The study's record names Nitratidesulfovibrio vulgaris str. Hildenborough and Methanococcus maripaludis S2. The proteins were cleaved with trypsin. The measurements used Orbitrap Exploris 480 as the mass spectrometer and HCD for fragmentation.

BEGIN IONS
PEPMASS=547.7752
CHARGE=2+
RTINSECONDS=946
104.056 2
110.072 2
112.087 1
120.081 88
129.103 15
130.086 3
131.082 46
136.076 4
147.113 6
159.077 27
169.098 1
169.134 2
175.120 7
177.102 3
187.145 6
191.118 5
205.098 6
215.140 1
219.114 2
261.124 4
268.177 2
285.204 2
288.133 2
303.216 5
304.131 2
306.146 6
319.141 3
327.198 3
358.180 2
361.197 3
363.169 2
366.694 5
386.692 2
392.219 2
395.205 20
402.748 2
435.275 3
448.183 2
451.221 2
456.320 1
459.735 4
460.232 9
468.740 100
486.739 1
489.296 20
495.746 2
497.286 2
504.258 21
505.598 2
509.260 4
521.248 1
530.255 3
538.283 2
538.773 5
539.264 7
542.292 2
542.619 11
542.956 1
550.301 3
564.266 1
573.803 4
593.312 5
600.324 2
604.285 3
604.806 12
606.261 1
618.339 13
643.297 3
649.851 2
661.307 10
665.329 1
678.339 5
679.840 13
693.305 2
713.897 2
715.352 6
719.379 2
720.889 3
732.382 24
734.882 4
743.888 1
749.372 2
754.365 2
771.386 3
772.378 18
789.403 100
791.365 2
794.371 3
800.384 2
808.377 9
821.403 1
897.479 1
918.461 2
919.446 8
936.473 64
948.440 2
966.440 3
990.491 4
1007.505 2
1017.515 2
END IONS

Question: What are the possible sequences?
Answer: SAFGNEWRK [99%]

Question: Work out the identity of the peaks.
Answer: 147.113 -> y1+, 303.216 -> y2+, 489.296 -> y3+, 618.339 -> y4+, 732.382 -> y5+, 366.694 -> y5++, 789.403 -> y6+, 395.205 -> y6++, 936.473 -> y7+, 468.740 -> y7++, 1007.505 -> y8+, 504.258 -> y8++, 159.077 -> b2+, 306.146 -> b3+, 363.169 -> b4+, 948.440 -> b8+, 129.103 -> y1-H2O+, 130.086 -> y1-NH3+, 600.324 -> y4-H2O+, 715.352 -> y5-NH3+, 358.180 -> y5-NH3++, 771.386 -> y6-H2O+, 772.378 -> y6-NH3+, 386.692 -> y6-NH3++, 918.461 -> y7-H2O+, 919.446 -> y7-NH3+, 459.735 -> y7-H2O++, 990.491 -> y8-NH3+, 495.746 -> y8-NH3++, 288.133 -> b3-H2O+, 131.082 -> a2+, 538.773 -> p-H2O++, 539.264 -> p-NH3++, 177.102 -> FG-CO internal, 191.118 -> AF-CO internal, 205.098 -> FG internal, 219.114 -> AF internal, 319.141 -> FGN internal, 448.183 -> FGNE internal, 112.087 -> imm(R-NH3), 120.081 -> imm(F)
Likely co-fragmented peptide: KRPDRPVEDDFLR, 3+, precursor 548.29. Ions: 175.120 -> y1+, 285.204 -> b2+, 435.275 -> y3+, 497.286 -> b4+, 550.301 -> y4+, 665.329 -> y5+, 794.371 -> y6+